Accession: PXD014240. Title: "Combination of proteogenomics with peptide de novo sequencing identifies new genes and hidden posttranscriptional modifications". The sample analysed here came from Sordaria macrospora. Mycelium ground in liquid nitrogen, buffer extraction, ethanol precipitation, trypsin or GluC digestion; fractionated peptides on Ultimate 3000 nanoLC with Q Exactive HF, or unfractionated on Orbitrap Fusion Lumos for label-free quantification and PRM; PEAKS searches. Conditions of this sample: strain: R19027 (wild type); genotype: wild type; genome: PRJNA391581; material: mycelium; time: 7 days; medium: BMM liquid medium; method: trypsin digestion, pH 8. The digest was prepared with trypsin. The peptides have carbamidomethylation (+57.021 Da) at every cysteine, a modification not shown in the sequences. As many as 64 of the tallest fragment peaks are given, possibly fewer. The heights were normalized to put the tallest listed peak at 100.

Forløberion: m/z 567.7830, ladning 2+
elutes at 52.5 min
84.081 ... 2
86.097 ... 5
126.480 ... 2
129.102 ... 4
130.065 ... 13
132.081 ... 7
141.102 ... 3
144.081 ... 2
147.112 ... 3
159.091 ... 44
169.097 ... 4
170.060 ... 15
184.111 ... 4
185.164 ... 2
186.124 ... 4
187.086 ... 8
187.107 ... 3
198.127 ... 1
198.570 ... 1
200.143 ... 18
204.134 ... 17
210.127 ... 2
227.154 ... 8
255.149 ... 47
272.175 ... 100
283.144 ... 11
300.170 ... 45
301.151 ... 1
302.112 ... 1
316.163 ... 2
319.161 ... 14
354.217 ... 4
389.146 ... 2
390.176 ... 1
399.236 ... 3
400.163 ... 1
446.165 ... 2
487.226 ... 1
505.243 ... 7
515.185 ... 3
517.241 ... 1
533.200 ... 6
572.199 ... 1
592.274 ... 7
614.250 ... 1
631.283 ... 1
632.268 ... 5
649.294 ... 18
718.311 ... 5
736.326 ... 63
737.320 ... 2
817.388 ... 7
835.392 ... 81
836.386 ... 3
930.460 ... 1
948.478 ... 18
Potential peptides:
  WLVSGSWDGK (prob. 99%)
Modified residues: none | Precursor error: +0.8 ppm | Matched intensity: 73% | Source protein: Uncharacterized protein (SMACR_01567, A0A8S9A1I9) | Precursor neutral mass: 1133.551 Da | Stretches of unproven order: none
Peak assignments: Imm-K-NH3 (84.081); Imm-L/I (86.097); y1-H2O (129.102); y1 (147.112); Imm-W (159.091); y2-H2O (186.124); y2-NH3 (187.107); y2 (204.134); a2 (272.175); b2 (300.170); y3-H2O (301.151); internal-WD (302.112); y3 (319.161); internal-SWD (389.146); b3 (399.236); internal-GSWD (446.165); y4-H2O (487.226); y4 (505.243); y5 (592.274); y6-H2O (631.283); y6-NH3 (632.268); y6 (649.294); y7-H2O (718.311); y7 (736.326); y8-H2O (817.388); y8 (835.392); y9-H2O (930.460); y9 (948.478)